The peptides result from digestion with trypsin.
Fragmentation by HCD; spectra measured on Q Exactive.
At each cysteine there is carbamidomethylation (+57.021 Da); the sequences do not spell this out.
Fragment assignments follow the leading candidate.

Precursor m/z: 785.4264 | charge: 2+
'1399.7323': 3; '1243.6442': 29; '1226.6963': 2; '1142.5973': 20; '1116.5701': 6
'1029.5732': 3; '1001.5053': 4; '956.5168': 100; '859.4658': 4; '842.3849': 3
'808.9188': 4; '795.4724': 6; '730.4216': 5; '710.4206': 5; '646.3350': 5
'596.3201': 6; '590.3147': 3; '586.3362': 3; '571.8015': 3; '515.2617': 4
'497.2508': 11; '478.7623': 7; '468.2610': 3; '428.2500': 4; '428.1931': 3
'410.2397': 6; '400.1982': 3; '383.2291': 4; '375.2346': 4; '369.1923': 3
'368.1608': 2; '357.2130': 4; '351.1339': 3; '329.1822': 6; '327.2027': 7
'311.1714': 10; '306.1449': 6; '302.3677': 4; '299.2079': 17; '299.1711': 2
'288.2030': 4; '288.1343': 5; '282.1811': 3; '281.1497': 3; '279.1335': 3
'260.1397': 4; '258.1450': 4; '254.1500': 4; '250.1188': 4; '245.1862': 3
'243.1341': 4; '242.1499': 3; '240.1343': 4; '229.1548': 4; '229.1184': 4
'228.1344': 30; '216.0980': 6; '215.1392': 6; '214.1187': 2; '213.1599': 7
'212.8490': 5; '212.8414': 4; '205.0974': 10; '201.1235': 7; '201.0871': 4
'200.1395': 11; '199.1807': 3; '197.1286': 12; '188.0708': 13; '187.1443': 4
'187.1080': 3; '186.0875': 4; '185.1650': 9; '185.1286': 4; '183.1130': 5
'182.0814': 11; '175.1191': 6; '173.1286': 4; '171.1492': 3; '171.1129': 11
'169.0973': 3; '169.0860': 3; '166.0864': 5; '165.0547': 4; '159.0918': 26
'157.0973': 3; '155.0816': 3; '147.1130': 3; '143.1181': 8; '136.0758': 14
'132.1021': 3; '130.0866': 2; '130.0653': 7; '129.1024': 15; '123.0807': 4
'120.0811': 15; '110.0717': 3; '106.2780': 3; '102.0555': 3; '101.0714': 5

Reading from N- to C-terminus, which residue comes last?
Arginine, written R.

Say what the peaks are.
Q immonium	101.0714
E immonium	102.0555
internal GV-CO	129.1024
a2+	143.1181
internal GV	157.0973
W immonium	159.0918
b2+	171.1129
internal VT-CO	173.1286
y1+	175.1191
internal VT-H2O	183.1130
a3+	200.1395
internal VT	201.1235
b3+	228.1344
internal GVT-H2O	240.1343
internal QL	242.1499
internal GVT	258.1450
internal TW-CO	260.1397
internal TW	288.1343
y2+	288.2030
a4+	299.2079
internal QLS-H2O	311.1714
b4+	327.2027
internal QLS	329.1822
y3+	375.2346
b5-H2O+	410.2397
b5+	428.2500
y8++	478.7623
y9++	571.8015
b6-H2O+	596.3201
y6+	730.4216
y7+	859.4658
y8+	956.5168
y9+	1142.5973
y10+	1243.6442
y12+	1399.7323

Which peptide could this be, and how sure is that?
1. VAGVTWPENQLSIR - very high

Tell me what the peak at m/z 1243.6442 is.
That's y10+ at m/z 1243.6442, in other words the last 10 residues (TWPENQLSIR), charge 1+.

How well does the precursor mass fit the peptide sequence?
Using the theoretical m/z of 785.4228, one obtains an error of +4.6 ppm.